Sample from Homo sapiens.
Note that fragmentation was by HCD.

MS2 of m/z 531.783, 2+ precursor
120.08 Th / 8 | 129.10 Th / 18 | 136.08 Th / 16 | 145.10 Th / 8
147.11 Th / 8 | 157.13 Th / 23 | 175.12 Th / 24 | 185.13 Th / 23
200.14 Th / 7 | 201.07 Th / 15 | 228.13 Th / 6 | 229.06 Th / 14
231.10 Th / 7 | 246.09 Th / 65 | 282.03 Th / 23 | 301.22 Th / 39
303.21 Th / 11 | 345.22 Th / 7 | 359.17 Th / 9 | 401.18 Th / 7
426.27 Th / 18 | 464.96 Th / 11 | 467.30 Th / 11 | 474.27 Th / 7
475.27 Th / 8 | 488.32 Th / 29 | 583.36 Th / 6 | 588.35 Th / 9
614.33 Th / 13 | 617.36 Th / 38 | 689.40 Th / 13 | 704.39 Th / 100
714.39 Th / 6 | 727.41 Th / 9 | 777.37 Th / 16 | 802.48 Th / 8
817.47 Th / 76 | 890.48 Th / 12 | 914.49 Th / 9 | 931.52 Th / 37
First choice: MNLSESLLR (near certain)
Modified residues: none | Elemental formula: C44H79N13O15S | Monoisotopic mass: 1061.5539 Da | Share of listed intensity explained: 53% | Cleavages seen: 6 of 8 | Protein match: Eukaryotic initiation factor 4A-I (EIF4A1, P60842) | Residues: 37-45 | Species: Homo sapiens | Measured neutral mass: 1061.551 Da
Peak labels:
y1: 175.12
internal NL-CO: 200.14
internal NL: 228.13
b2-NH3: 229.06
b2: 246.09
b3: 359.17
y4: 488.32
y5: 617.36
y6: 704.39
y7: 817.47
y8-NH3: 914.49
y8: 931.52